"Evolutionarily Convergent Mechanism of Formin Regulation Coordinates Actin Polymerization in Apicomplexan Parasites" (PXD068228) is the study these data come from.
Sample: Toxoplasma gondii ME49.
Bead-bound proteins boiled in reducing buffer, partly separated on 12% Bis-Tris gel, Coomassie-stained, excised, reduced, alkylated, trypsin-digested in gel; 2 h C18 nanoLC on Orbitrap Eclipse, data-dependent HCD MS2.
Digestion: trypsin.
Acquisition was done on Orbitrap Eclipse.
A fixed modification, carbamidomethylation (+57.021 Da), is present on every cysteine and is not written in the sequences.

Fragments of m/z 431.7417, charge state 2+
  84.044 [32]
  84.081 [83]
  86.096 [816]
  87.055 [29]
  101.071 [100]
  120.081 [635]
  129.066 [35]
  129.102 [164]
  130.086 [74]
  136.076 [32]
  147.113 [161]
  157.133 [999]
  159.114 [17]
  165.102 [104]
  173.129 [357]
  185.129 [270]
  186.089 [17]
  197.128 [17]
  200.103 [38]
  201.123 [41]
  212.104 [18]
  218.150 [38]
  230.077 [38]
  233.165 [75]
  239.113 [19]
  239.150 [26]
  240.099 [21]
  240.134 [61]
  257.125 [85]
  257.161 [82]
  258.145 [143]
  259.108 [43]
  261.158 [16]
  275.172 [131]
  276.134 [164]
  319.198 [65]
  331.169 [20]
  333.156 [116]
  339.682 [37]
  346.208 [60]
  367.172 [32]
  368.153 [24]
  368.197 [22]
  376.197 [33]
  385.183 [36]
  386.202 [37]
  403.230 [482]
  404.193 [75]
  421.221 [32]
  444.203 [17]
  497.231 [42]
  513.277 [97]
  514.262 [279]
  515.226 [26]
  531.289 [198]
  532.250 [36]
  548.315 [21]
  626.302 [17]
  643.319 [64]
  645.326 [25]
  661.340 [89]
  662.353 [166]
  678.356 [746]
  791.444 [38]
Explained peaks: y1 +K = 147.113, y2 +Q = 275.172, y3 +A = 346.208, y4 +G = 403.230, y5 +Q = 531.289, y6 +F = 678.356, y6++ = 339.682, y7 +L = 791.444, b2 +AL = 185.129, y1-H2O = 129.102, y1-NH3 = 130.086, y2-H2O = 257.161, y2-NH3 = 258.145, y4-NH3 = 386.202, y5-NH3 = 514.262, y6-NH3++ = 331.169, a2 = 157.133, GA internal = 129.066, QG internal = 186.089, AQ internal = 200.103, LF-CO internal = 233.165, QGA internal = 257.125, LF internal = 261.158, FQ internal = 276.134, FQG internal = 333.156, QGAQ internal = 385.183, FQGA internal = 404.193, imm Q-NH3 = 84.044, imm K-NH3 = 84.081, imm L/I = 86.096, imm Q = 101.071, imm F = 120.081
Best candidate: ALFQGAQK (99%)
Calculated mass: 861.4709 Da; Precursor error: -2.3 ppm; Bond coverage: 7 of 7; Protein match: Preprotein translocase Sec61, putative (TGME49_269980, A0A125YSW4); Protein's organism: Toxoplasma gondii; Observed mass: 861.469 Da; Residues whose order the peaks leave open: none